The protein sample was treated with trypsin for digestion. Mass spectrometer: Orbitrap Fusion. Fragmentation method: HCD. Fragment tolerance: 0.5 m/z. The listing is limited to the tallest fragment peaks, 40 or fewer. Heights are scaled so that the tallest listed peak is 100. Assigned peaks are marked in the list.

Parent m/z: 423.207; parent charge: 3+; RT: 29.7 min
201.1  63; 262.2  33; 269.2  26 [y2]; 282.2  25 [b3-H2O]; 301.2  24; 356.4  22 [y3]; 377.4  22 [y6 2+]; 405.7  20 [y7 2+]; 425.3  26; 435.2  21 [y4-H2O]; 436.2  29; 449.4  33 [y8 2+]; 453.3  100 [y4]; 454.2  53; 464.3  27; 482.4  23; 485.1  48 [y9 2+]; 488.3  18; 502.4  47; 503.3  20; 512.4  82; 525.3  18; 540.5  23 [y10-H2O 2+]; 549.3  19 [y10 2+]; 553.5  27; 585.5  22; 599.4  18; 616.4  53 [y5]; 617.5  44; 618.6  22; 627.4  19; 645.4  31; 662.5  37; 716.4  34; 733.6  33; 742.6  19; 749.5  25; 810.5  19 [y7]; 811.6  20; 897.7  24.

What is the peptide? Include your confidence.
VAEASGHYPSLH (99%)